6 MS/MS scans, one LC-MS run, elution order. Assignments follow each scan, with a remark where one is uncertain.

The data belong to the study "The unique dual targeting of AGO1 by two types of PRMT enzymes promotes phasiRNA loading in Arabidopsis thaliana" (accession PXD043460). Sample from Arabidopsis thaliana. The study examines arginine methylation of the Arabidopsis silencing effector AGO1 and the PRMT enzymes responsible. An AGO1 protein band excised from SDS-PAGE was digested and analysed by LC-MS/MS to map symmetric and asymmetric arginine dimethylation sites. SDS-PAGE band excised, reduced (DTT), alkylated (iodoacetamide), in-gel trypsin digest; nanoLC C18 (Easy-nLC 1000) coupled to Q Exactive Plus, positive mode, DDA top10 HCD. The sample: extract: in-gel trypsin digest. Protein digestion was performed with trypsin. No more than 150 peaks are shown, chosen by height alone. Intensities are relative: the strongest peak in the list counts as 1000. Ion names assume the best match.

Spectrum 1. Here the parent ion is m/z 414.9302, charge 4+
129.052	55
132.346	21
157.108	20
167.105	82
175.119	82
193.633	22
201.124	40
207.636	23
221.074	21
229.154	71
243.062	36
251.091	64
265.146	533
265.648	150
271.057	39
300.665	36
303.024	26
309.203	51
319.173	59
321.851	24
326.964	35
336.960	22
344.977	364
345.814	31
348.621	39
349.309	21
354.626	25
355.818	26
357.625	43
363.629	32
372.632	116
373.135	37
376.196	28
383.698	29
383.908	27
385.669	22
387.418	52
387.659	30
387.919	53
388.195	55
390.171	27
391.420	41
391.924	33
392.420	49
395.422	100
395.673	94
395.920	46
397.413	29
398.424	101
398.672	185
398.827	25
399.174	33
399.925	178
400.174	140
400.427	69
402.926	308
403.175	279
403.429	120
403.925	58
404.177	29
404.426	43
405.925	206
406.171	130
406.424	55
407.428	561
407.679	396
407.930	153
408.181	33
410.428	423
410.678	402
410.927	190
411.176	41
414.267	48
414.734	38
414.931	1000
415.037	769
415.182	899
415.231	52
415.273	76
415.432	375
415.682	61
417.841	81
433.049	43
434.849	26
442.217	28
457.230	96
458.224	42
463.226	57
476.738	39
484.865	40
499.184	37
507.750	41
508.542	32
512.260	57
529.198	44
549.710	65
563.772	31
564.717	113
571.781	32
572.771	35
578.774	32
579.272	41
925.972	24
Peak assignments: y1 = 175.119, y3 = 319.173, y5 = 463.226, y8^2+ = 372.632, y11^2+ = 529.198, y12^2+ = 564.717, b2^2+ = 157.108, b3^2+ = 207.636, b4^2+ = 265.146, b5^2+ = 300.665, b8^2+ = 457.230, b11^3+ = 398.827, b12^3+ = 417.841, y4-18 = 388.195, y8-18^2+ = 363.629, b4-17 = 512.260, b7-18^2+ = 383.698, b9-18^2+ = 476.738, parent-18^4+ = 410.428, parent-17^4+ = 410.678, parent^4+ = 414.931, b4^2+ M+1 = 265.648, y8^2+ M+1 = 373.135, parent-17^4+ M+1 = 410.927, parent-17^4+ M+2 = 411.176, parent^4+ M+1 = 415.182, parent^4+ M+2 = 415.432, parent^4+ M+3 = 415.682
Rank 1: RRTDAPSEGGEGSGSR + a calcium ion in place of two protons (+37.947 Da) (site open) (90%)
Neutral mass: 1655.692 Da

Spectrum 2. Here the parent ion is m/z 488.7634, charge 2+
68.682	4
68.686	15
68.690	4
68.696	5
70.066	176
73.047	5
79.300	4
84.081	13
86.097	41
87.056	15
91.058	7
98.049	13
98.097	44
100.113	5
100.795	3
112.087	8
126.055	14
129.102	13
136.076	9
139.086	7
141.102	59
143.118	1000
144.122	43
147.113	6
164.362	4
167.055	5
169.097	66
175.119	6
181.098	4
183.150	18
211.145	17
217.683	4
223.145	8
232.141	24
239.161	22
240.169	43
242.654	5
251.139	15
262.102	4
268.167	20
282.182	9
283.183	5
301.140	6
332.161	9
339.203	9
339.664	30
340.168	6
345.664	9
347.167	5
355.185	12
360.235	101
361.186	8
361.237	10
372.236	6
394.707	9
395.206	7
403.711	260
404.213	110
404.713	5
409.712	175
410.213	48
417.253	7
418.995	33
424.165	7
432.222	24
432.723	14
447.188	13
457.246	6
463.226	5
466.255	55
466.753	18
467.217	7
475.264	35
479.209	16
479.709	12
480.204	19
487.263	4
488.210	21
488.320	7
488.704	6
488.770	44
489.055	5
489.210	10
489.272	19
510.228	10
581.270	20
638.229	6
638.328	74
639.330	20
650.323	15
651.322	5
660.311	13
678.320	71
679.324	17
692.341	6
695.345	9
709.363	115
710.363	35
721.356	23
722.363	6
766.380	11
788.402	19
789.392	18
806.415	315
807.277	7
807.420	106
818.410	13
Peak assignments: -
Rank 1: unassigned
Neutral mass: 975.512 Da

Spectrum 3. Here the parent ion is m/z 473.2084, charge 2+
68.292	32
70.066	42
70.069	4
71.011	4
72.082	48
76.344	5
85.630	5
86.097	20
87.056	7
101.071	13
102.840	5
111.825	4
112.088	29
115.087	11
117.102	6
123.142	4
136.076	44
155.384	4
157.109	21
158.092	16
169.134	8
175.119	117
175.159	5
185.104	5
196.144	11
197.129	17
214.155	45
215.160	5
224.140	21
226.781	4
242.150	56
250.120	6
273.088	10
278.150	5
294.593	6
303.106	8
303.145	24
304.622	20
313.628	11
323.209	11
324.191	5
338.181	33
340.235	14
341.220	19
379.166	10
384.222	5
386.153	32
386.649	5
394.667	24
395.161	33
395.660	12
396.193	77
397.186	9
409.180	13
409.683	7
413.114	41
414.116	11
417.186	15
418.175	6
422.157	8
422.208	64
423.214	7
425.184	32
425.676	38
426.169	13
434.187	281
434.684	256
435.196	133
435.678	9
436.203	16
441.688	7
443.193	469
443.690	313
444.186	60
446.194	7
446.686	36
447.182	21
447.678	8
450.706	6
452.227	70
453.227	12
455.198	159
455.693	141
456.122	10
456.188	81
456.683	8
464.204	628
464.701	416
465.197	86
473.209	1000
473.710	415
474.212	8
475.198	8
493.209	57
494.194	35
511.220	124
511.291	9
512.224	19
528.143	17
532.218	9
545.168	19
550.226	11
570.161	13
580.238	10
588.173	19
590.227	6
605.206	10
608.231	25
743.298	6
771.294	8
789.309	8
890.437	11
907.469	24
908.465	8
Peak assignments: y1 = 175.119, y2 = 338.181, y3 = 452.227, y4 = 605.206, y4^2+ = 303.106, y6^2+ = 409.180, b2 = 242.150, b3 = 341.220, b4 = 494.194, b5 = 608.231, b6 = 771.294, y1-18 = 157.109, y1-17 = 158.092, y3-17 = 435.196, y4-17 = 588.173, y4-17^2+ = 294.593, b2-18 = 224.140, b3-18 = 323.209, b3-17 = 324.191, b5-18 = 590.227, a1 = 101.071, a2 = 214.155, a5 = 580.238, parent-18^2+ = 464.204, parent^2+ = 473.209, imm V = 72.082, imm L/I = 86.097, imm N = 87.056, imm R-17 = 112.088, imm Y = 136.076, a2 M+1 = 215.160, y6^2+ M+1 = 409.683, y3-17 M+1 = 436.203, y3 M+1 = 453.227, parent^2+ M+1 = 473.710, parent^2+ M+2 = 474.212
Rank 1: QLVDNYR plus a calcium ion in place of two protons (+37.947 Da), site not determined (90%)
Neutral mass: 944.402 Da

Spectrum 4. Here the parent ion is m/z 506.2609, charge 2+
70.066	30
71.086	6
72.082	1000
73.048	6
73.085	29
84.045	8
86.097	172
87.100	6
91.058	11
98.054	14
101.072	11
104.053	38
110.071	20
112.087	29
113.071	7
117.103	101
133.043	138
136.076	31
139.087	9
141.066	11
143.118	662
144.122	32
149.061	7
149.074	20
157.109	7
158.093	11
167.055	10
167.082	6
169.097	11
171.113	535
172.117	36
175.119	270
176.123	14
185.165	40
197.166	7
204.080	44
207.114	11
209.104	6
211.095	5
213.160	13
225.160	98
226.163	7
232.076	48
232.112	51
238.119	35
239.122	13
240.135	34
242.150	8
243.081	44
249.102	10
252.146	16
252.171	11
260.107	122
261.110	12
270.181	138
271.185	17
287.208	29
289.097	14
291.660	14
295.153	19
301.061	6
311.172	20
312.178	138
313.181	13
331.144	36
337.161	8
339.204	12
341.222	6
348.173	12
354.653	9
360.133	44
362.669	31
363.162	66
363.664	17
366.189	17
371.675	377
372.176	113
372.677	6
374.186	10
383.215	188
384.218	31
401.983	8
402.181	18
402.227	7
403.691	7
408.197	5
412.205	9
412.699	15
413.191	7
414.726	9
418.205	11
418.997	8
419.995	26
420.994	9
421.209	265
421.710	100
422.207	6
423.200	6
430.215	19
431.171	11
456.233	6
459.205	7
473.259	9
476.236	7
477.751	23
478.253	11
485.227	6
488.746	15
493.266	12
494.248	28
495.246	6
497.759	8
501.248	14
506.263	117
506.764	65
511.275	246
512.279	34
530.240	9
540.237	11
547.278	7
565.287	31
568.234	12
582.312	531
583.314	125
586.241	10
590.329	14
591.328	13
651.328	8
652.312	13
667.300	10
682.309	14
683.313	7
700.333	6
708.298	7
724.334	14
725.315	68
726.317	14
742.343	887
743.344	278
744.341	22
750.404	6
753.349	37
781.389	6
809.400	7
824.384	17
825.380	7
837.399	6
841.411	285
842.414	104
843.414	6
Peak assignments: y1 = 175.119, y2 = 312.178, y3 = 383.215, y4 = 511.275, y5 = 582.312, y5^2+ = 291.660, y6 = 742.343, y6^2+ = 371.675, y7 = 841.411, y7^2+ = 421.209, y8^2+ = 477.751, b2 = 171.113, b3 = 270.181, b4 = 430.215, b5 = 501.248, b8 = 837.399, y1-18 = 157.109, y1-17 = 158.093, y2-17 = 295.153, y3-17 = 366.189, y4-18 = 493.266, y4-17 = 494.248, y5-17 = 565.287, y6-17 = 725.315, y6-17^2+ = 363.162, y7-17 = 824.384, y7-17^2+ = 412.699, b3-18 = 252.171, b4-18 = 412.205, a2 = 143.118, parent^2+ = 506.263, int LV-28 = 185.165, int C(cam)A-28 = 204.080, int AH = 209.104, int LV = 213.160, int C(cam)A = 232.076, int VC(cam)-28 = 232.112, int VC(cam) = 260.107, int VC(cam)A = 331.144, int QAH = 337.161, int C(cam)AQ = 360.133, int AQAH = 408.197, int C(cam)AQA = 431.171, int VC(cam)AQ = 459.205, imm V = 72.082, imm Q-17 = 84.045, imm L/I = 86.097, imm Q = 101.072, imm H = 110.071, imm R-17 = 112.087, imm C(cam) = 133.043, imm V M+1 = 73.085, imm L/I M+1 = 87.100, a2 M+1 = 144.122, b2 M+1 = 172.117, y1 M+1 = 176.123, int VC(cam) M+1 = 261.110, b3 M+1 = 271.185, y2 M+1 = 313.181, y6-17^2+ M+1 = 363.664, y6^2+ M+1 = 372.176, y6^2+ M+2 = 372.677, y3 M+1 = 384.218, y7^2+ M+1 = 421.710, y8^2+ M+1 = 478.253, parent^2+ M+1 = 506.764, y4 M+1 = 512.279, y5 M+1 = 583.314, y6-17 M+1 = 726.317, y6 M+1 = 743.344, y6 M+2 = 744.341, y7-17 M+1 = 825.380, y7 M+1 = 842.414, y7 M+2 = 843.414
Rank 1: GLVC(cam)AQAHR (99%)
Molecular formula: C41H70N16O12S | Neutral mass: 1010.507 Da | Peptide ends: one end was not made by the enzyme | Order not fixed by the main ion series: none

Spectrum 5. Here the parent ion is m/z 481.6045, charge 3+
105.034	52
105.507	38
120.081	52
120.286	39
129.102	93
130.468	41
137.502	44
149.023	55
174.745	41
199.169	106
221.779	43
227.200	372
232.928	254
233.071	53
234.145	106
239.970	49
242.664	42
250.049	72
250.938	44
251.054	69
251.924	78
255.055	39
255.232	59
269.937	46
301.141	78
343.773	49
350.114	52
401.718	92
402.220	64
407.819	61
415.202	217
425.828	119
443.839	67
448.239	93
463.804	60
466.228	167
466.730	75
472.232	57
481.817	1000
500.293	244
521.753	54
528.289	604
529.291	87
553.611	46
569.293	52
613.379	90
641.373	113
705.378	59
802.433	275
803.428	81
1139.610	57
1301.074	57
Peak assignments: y2 = 234.145, y4 = 448.239, y7 = 705.378, y8 = 802.433, y8^2+ = 401.718, b4 = 415.202, b5 = 528.289, b6 = 641.373, y1-18 = 129.102, a5 = 500.293, a6 = 613.379, int PGTVVD = 569.293, y8^2+ M+1 = 402.220, b5 M+1 = 529.291
Rank 1: RSGNILPGTVVDSK (90%)
Molecular formula: C61H107N19O21 | Neutral mass: 1441.792 Da | Peptide ends: one end was not made by the enzyme | Order not fixed by the main ion series: R1-N4, G8-V10, V11-D12, S13-K14

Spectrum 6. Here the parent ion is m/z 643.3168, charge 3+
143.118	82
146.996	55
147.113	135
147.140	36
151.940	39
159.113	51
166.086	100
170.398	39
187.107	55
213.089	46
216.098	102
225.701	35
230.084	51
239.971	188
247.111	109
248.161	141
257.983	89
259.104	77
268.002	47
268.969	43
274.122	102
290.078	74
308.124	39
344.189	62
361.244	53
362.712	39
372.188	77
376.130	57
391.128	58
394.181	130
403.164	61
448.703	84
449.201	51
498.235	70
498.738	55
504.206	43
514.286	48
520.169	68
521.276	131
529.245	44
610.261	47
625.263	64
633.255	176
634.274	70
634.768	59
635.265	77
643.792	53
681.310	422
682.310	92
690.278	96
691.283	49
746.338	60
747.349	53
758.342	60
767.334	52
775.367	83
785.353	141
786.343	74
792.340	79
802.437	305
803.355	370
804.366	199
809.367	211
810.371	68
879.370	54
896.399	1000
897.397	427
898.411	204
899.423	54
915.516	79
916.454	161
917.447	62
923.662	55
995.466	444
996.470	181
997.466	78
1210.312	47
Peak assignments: y1 = 147.113, y2 = 248.161, y3 = 361.244, y4 = 521.276, y5 = 681.310, y6 = 809.367, y7 = 896.399, y7^2+ = 448.703, b2 = 274.122, b3 = 403.164, b4 = 504.206, b5 = 633.255, b6 = 746.338, b7 = 803.355, b8 = 916.454, y6-17 = 792.340, y7-17 = 879.370, b7-18 = 785.353, a7 = 775.367, int SQ = 216.098, int C(cam)E = 290.078, int SQC(cam) = 376.130, int C(cam)ET = 391.128, int C(cam)ETE = 520.169, y7^2+ M+1 = 449.201, y5 M+1 = 682.310, y6 M+1 = 810.371, y7 M+1 = 897.397
Rank 1: IC(cam)ETELGLISQC(cam)C(cam)LTK as its M+3 isotope (99%)
Molecular formula: C79H137N21O28S3 | Neutral mass: 1926.929 Da (M+3 peak) | Order not fixed by the main ion series: I1-C2